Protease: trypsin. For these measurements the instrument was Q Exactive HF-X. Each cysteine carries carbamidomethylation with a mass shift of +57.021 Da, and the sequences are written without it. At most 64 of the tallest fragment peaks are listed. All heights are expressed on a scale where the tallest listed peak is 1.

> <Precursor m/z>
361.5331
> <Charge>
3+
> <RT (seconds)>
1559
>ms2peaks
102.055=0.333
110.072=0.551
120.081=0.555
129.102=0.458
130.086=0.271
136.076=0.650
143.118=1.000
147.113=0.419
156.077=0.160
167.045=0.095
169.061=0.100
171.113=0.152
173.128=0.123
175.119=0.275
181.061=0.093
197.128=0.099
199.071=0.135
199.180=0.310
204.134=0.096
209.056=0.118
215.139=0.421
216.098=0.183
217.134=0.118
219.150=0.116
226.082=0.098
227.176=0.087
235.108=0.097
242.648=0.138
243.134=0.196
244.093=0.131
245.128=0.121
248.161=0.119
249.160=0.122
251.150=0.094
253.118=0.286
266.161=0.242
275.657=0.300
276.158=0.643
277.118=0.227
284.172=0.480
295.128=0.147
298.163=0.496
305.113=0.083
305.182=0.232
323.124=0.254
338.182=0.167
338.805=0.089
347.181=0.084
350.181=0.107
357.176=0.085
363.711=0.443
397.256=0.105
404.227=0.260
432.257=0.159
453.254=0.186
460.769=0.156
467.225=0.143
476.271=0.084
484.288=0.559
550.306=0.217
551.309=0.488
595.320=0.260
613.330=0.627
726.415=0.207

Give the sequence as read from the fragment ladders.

Precursor m/z 361.5331 at 3+ works out to 1081.577 Da neutral mass.

The y-ion series, read from the C-terminus, with a start of 19.018 (water plus a proton):
y1 147.113: +128.095 = K
y2 284.172: +137.059 = H
y3 397.256: +113.084 = L/I
y4 484.288: +87.032 = S
y5 613.330: +129.042 = E
y6 726.415: +113.085 = L/I
Remainder from the last y ion to MH+: 356.17 = an unread stretch

The b ladder begins at 1.007 (a proton) and is read from the N-terminus:
b2 244.093: +243.086 = possibly D + Q, or E + N, or G + W (order not shown)
b3 357.176: +113.083 = L/I

These singly charged ions give only part of the sequence: <gap 243.086>LLESLHK. Any L could be I.

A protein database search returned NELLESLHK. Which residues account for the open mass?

Gap 243.086 -> NE (243.086)
The peptide's calculated mass is 1081.577 Da.

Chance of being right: 99%
Marked peaks:
- 102.055: immonium E
- 110.072: immonium H
- 129.102: y1-H2O
- 130.086: y1-NH3
- 147.113: y1
- 216.098: a2
- 226.082: b2-H2O
- 242.648: y4²⁺
- 244.093: b2
- 266.161: y2-H2O
- 284.172: y2
- 298.163: y5-H2O²⁺
- 338.182: SLH internal
- 357.176: b3
- 363.711: y6²⁺
- 397.256: y3
- 467.225: ESLH internal
- 484.288: y4
- 595.320: y5-H2O
- 613.330: y5
- 726.415: y6